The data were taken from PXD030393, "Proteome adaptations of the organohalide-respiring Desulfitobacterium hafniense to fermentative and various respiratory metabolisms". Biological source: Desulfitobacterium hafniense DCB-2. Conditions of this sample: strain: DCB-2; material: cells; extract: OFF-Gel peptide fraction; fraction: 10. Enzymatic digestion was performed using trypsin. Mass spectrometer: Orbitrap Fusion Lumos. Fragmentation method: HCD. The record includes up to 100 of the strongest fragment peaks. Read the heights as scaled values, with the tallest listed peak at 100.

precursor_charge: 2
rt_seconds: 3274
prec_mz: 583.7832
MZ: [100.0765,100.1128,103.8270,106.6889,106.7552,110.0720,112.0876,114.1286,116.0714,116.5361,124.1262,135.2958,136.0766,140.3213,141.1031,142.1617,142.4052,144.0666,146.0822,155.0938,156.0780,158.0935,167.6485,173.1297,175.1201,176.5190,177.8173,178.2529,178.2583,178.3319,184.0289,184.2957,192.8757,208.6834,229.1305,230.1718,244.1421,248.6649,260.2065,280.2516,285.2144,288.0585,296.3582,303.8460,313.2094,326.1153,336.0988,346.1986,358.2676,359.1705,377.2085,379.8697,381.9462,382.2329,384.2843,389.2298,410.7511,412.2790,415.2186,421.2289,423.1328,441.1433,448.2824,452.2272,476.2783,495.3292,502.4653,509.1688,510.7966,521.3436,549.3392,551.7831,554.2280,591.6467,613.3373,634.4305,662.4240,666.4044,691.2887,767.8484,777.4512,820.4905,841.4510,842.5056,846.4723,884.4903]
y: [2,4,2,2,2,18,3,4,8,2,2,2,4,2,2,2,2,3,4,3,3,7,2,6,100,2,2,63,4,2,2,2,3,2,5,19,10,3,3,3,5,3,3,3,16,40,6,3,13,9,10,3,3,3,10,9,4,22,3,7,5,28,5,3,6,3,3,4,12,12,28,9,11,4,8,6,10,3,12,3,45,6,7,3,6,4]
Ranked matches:
1. [+229.1629]-M[+15.9949]VHIDC[+47.9847]R (confidence 90%)
Molecular formula: C43[13C]4H80N13[15N]O16S2 | Calculated mass: 1165.5423 Da | Mass error: +8.2 ppm | Share of listed intensity explained: 54% | Cleavages seen: 6 of 6 | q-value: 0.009 | Organism: Desulfitobacterium hafniense | Residues whose order the peaks leave open: none
Peaks accounted for: 175.1201 -> y1 | 326.1153 -> y2 | 441.1433 -> y3 | 554.2280 -> y4 | 691.2887 -> y5 | 377.2085 -> b1 | 476.2783 -> b2 | 613.3373 -> b3 | 841.4510 -> b5 | 421.2289 -> b5 2+ | 158.0935 -> y1-NH3 | 423.1328 -> y3-H2O | 412.2790 -> b2-CH4SO | 549.3392 -> b3-CH4SO | 662.4240 -> b4-CH4SO | 777.4512 -> b5-CH4SO | 448.2824 -> a2 | 551.7831 -> prec-CH4SO 2+ | 110.0720 -> imm(H) | 112.0876 -> imm(R-NH3) | 230.1718 -> tag ion